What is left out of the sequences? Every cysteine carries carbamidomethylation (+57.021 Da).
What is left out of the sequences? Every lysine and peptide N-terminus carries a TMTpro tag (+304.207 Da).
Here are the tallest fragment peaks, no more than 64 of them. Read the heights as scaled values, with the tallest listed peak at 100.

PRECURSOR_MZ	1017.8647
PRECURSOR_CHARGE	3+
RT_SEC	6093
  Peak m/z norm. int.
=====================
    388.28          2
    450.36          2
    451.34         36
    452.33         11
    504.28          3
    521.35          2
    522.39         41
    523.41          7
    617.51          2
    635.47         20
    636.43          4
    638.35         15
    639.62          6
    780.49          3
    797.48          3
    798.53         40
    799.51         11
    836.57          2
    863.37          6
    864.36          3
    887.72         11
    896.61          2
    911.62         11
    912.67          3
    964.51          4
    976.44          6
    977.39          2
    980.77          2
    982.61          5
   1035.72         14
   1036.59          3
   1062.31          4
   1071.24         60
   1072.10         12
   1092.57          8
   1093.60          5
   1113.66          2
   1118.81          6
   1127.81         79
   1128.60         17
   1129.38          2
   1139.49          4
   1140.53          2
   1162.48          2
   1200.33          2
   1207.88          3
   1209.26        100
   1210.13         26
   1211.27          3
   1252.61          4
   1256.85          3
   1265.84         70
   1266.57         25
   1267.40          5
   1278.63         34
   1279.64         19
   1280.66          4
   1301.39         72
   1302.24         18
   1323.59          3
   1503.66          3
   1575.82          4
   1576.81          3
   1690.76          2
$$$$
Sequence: FWPTQQWPAEDTDYAIYLAK
Match confidence: 0.99
Modifications: only the fixed ones
Chemical formula: C133[13C]14H209N27[15N]4O39
Matched intensity: 78%
Backbone bonds with an ion: 14 of 19
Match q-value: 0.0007
Protein's organism: Homo sapiens
Neutral mass: 3050.572 Da
Residues the ladder does not order: F1-W2, P3-T4, P8-E10, D13-Y14
Peaks accounted for:
- b17++, 1209.26
- b16++, 1127.81
- b19++, 1301.39
- b18++, 1265.84
- b15++, 1071.24
- y2+, 522.39
- y4+, 798.53
- y1+, 451.34
- b7+, 1278.63
- y3+, 635.47
- b7+ 13C, 1279.64
- b2+, 638.35
- b14++ or y15-H2O++, 1035.72
- y4+ 13C, 799.51
- y13++, 887.72
- y5+, 911.62
- b6+, 1092.57
- y2+ 13C, 523.41
- y6+, 982.61
- b6+ 13C, 1093.60
- y3+ 13C, 636.43
- b5+, 964.51
- b10+, 1575.82
- y4-H2O+, 780.49
- b10+ 13C, 1576.81
- y5+ 13C, 912.67
- y18++, 1207.88
- y2-H2O+, 504.28
- y3-H2O+, 617.51
- b12++, 896.61
- b4+, 836.57
- y14++, 980.77
- b11+, 1690.76

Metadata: Taxon: Homo sapiens. Sample conditions: material: retina (macular punch inferior to fovea); mixed in multiplex: post-mortem interval 12 h and 18 h, 7 donors; fraction: high pH fraction 32% acetonitrile. The digestion used trypsin. For these measurements the instrument was Orbitrap Eclipse and fragmentation was done by CID. Fragment m/z values are accurate only to about 0.5.